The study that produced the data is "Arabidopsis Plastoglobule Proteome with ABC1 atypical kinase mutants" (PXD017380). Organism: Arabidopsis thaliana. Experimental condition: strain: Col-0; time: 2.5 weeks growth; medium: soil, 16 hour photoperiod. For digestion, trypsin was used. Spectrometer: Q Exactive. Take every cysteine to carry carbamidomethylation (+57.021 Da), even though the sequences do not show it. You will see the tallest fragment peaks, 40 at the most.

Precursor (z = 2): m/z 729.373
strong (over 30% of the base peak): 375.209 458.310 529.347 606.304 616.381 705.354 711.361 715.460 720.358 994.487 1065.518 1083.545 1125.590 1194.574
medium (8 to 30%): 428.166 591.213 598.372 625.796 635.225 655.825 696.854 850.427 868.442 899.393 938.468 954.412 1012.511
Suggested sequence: FVQAGSEVSALLGR with an aluminium ion in place of three protons (+23.958 Da); the site is not settled
ID confidence: probable, 90%
Protein: ATP synthase subunit beta, chloroplastic (atpB, P19366)
Protein positions: 278-291
Fragment annotation: 720.358 = precursor-H2O 2+, 1083.545 = y11, 616.381 = y6, 1065.518 = y11-H2O, 375.209 = b3, 458.310 = y4, 715.460 = y7, 994.487 = y10-H2O, 1194.574 = y12-NH3, 606.304 = y12 2+, 529.347 = y5, 598.372 = y6-H2O, 1012.511 = y10, 850.427 = y8-H2O, 868.442 = y8, 938.468 = y9-NH3, 655.825 = y13 2+